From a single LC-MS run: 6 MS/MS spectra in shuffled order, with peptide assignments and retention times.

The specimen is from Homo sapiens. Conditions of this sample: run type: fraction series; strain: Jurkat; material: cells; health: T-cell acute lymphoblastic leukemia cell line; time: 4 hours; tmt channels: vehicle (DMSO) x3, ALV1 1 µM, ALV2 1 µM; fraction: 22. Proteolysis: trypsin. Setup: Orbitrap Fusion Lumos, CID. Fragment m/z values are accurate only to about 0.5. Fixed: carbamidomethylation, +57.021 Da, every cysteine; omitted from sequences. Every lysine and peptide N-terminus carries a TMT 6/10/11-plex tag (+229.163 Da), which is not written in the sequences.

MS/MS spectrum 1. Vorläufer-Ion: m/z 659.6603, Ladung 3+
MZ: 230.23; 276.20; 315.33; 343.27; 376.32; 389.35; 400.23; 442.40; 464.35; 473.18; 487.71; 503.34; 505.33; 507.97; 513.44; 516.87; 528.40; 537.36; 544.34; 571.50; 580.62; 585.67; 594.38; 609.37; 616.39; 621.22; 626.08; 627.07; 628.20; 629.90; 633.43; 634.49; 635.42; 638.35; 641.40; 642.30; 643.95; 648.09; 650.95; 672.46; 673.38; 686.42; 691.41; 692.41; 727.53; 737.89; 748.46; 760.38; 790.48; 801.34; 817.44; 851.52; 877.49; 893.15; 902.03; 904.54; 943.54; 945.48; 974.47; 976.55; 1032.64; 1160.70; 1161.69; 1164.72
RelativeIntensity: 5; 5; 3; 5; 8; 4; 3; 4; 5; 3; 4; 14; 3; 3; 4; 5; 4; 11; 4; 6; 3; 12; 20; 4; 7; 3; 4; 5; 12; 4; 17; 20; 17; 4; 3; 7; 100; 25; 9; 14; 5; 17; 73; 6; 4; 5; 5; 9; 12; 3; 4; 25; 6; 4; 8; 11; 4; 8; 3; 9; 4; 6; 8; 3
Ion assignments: y2 +TR at 276.20, y3 +L at 389.35, y4 +N at 503.34, y5 +M at 634.49, y6 +G at 691.41, y7 +V at 790.48, y8 +N at 904.54, y9 +Q at 1032.64, y9 2+ at 516.87, y10 +Q at 1160.70, y11 2+ +G at 609.37, b6 at 760.38, b7 +G at 817.44, b8 +Q at 945.48, b9 2+ +Q at 537.36, b10 2+ +N at 594.38, b11 2+ +V at 643.95, b13 2+ +GM at 737.89, b15 2+ +NL at 851.52, b16 2+ +T at 902.03, b12 2+ or y13-H2O 2+ at 672.46, y6 iso1 at 692.41
Peptide call: AEADGSGQQNVGMNLTR, 99%
Elution time: 35.4 minutes

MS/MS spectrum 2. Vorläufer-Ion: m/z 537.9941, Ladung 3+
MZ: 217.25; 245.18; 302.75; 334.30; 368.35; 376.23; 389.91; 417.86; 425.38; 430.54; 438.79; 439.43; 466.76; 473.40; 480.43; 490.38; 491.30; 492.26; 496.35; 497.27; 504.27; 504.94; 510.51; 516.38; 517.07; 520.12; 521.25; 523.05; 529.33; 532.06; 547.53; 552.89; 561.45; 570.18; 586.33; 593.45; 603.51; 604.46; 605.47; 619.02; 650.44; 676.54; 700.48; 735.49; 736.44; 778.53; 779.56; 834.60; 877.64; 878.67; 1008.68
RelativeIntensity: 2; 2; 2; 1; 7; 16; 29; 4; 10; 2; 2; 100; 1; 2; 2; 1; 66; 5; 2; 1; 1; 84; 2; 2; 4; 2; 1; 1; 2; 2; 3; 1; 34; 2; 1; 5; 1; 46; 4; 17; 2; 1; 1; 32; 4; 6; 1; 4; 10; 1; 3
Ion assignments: y1 +K at 376.23, y2 +D at 491.30, y3 +I at 604.46, y3 2+ at 302.75, y4 +M at 735.49, y4 2+ at 368.35, y5 +V at 834.60, y5 2+ at 417.86, b3 +HLI at 593.45, b5 +GQ at 778.53, b5 2+ at 389.91, b6 +V at 877.64, b6 2+ at 439.43, b7 +M at 1008.68, b7 2+ at 504.94, b8 2+ +I at 561.45, b9 2+ +D at 619.02, prec-H2O 3+ at 532.06, y2 iso1 at 492.26, y3 iso1 at 605.47, y4 iso1 at 736.44, b5 iso1 at 779.56, b6 iso1 at 878.67
Peptide call: HLIGQVMIDK, 99%
Elution time: 94.7 minutes

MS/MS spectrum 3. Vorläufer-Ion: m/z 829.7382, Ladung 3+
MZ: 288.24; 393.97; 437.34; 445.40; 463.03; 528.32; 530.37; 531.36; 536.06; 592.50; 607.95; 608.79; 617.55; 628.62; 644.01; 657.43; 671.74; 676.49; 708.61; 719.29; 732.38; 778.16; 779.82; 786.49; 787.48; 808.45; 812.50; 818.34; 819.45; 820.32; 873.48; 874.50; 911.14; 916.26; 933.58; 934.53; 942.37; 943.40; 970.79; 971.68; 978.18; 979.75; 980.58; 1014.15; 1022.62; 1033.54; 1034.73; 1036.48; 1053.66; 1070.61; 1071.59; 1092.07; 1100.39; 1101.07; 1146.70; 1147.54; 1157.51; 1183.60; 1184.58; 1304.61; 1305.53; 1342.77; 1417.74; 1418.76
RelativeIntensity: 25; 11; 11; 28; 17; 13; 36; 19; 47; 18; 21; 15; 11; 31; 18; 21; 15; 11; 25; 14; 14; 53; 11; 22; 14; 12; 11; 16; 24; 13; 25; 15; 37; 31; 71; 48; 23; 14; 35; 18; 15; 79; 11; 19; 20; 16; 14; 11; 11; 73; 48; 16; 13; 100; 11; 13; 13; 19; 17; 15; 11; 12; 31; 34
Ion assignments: y2 +LR at 288.24, y4 +LE at 530.37, y6 +SD at 732.38, y7 +S at 819.45, y8 +N at 933.58, y9 +H at 1070.61, y9 2+ at 536.06, y10 +L at 1183.60, y10 2+ at 592.50, y12 2+ +SA at 671.74, y16 2+ at 916.26, b2 +SQ at 445.40, b4 +PD at 657.43, b5 +E at 786.49, b6 +S at 873.48, b7 +C at 1033.54, b8 +L at 1146.70, b9 2+ +S at 617.55, b10 +A at 1304.61, b11 +L at 1417.74, b12 2+ +H at 778.16, b16 2+ at 979.75, b5 iso1 at 787.48, y7 iso1 at 820.32, b6 iso1 at 874.50, y8 iso1 at 934.53, y9 iso1 at 1071.59, y10 iso1 at 1184.58, b10 iso1 at 1305.53, b11 iso1 at 1418.76
Peptide call: SQPDESCLSALHNSSDLELR, 99%
Elution time: 82.1 minutes

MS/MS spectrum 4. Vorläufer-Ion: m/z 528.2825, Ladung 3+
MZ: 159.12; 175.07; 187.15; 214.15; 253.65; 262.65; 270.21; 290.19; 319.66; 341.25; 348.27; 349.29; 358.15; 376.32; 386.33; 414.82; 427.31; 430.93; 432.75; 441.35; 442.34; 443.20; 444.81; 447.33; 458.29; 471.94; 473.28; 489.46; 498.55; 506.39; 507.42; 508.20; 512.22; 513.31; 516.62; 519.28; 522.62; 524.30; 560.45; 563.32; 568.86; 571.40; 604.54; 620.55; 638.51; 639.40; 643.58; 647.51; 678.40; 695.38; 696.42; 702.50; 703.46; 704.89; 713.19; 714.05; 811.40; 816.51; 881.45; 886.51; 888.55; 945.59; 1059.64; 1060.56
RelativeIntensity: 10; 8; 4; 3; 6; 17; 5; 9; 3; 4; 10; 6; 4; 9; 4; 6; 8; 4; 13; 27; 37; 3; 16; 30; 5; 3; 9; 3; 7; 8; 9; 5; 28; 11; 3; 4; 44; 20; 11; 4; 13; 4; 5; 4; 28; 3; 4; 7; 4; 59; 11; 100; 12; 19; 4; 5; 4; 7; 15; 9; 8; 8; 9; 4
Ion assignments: y1 +R at 175.07, y2 +D at 290.19, y3 +H at 427.31, y4 +P at 524.30, y4 2+ at 262.65, y5 2+ +N at 319.66, y6 +G at 695.38, y6 2+ at 348.27, y7 +W at 881.45, y7 2+ at 441.35, y9 2+ +PY at 571.40, b2 +VL at 442.34, b4 +PY at 702.50, b5 +W at 888.55, b5 2+ at 444.81, b6 +G at 945.59, b6 2+ at 473.28, b7 +N at 1059.64, b9 2+ +PH at 647.51, b10 2+ +D at 704.89, b9-H2O 2+ or y5 at 638.51, imm W at 159.12, b2 iso1 at 443.20, y6 iso1 at 696.42, b4 iso1 at 703.46, b7 iso1 at 1060.56
Peptide call: VLPYWGNPHDR, 99%
Elution time: 82.7 minutes

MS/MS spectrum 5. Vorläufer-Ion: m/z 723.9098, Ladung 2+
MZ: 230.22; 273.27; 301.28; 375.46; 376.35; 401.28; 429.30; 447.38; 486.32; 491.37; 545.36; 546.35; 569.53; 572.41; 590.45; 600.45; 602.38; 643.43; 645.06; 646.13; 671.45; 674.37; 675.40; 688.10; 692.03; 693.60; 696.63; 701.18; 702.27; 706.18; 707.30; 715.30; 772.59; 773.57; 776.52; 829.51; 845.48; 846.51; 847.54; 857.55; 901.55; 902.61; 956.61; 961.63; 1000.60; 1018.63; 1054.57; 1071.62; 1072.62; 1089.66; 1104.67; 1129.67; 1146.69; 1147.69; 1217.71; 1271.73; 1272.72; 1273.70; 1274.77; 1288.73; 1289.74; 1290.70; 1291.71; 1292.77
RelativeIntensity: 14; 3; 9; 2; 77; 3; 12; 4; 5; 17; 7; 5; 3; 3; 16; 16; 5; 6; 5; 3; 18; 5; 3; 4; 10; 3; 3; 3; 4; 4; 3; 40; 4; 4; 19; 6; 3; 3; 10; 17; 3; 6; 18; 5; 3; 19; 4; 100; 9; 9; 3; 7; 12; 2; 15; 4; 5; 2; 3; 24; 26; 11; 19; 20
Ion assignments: y1 +K at 376.35, y2 +D at 491.37, y3 +V at 590.45, y4 +W at 776.52, y5 +A at 847.54, y6 +N at 961.63, y7 +G at 1018.63, y8 +Q at 1146.69, b1 +A at 301.28, b2 +Q at 429.30, b3 +G at 486.32, b4 +N at 600.45, b5 +A at 671.45, b6 +W at 857.55, b7 +V at 956.61, b8 +D at 1071.62, y7-H2O at 1000.60, y8-NH3 at 1129.67, b8-NH3 at 1054.57, a1 at 273.27, a2 at 401.28, a5 at 643.43, prec-H2O 2+ at 715.30, b8 iso1 at 1072.62, y8 iso1 at 1147.69
Peptide call: AQGNAWVDK, 99%
Elution time: 52.7 minutes

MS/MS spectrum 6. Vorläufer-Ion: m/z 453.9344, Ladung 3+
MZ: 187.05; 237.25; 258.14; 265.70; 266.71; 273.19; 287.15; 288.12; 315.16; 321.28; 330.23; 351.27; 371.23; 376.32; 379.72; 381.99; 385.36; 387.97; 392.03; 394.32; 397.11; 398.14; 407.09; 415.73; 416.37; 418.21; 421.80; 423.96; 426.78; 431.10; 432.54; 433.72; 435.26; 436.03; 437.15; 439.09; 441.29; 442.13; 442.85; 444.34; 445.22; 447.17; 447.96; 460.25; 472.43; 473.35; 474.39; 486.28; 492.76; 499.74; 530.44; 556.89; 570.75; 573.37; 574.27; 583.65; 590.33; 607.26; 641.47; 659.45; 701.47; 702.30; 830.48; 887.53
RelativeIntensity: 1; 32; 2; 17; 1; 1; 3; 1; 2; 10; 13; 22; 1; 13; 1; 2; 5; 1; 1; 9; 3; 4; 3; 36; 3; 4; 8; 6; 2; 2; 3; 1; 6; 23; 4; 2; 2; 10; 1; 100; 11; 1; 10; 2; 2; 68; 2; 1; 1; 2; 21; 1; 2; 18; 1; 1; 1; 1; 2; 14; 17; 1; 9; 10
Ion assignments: y1 +K at 376.32, y2 +P at 473.35, y2 2+ at 237.25, y3 +G at 530.44, y3 2+ at 265.70, y4 +E at 659.45, y4 2+ at 330.23, y5 2+ +Q at 394.32, b2 +ET at 460.25, b3 +L at 573.37, b4 +Q at 701.47, b4 2+ at 351.27, b5 +E at 830.48, b5 2+ at 415.73, b6 +G at 887.53, b6 2+ at 444.34, y4-H2O 2+ at 321.28, y5-H2O 2+ at 385.36, b6-H2O 2+ at 435.26, prec-H2O 3+ at 447.96, y2 iso1 at 474.39, b3 iso1 at 574.27, b4 iso1 at 702.30
Peptide call: ETLQEGPK, 99%
Elution time: 29.1 minutes